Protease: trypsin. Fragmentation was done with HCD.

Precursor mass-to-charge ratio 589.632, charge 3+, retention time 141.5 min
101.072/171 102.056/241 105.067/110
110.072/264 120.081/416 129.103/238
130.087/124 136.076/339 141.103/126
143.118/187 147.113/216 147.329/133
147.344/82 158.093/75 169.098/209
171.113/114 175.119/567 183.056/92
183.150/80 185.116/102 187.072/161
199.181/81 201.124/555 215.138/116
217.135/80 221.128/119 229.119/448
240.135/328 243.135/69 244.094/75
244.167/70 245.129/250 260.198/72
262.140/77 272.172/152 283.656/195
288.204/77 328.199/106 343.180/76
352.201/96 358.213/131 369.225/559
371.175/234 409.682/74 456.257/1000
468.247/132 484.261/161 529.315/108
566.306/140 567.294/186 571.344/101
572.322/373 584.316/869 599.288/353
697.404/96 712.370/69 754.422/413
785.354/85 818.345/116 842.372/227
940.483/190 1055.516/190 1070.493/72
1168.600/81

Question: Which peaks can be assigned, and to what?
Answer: [(101.072, "Imm-Q"), (102.056, "Imm-E"), (141.103, "PA-CO internal"), (143.118, "GL-CO internal"), (158.093, "y1-NH3"), (169.098, "PA internal"), (171.113, "GL internal"), (175.119, "y1"), (185.116, "y3++"), (187.072, "GE internal"), (201.124, "a2"), (229.119, "b2"), (240.135, "PAA internal"), (244.094, "GEG internal"), (272.172, "y2"), (283.656, "y5-H2O++"), (352.201, "y3-NH3"), (369.225, "y3"), (371.175, "PAAM internal"), (456.257, "y4"), (468.247, "b5"), (484.261, "PAAML internal"), (566.306, "y5-H2O"), (567.294, "y5-NH3"), (584.316, "y5"), (599.288, "b6"), (697.404, "y6"), (712.370, "b7"), (754.422, "y7"), (940.483, "y9"), (1055.516, "y10"), (1070.493, "b11"), (1168.600, "y11")]

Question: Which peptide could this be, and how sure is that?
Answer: VEPAAMLN[Deamidated]GEGLQSPPR, confident, 99%

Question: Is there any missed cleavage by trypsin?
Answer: Zero missed sites.

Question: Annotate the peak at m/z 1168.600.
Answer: For m/z 1168.600, the assignment is y11: the last 11 residues (LNGEGLQSPPR), charge 1+.

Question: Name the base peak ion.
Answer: At m/z 456.257 the ion is y4, which denotes the last 4 residues (SPPR), charge 1+.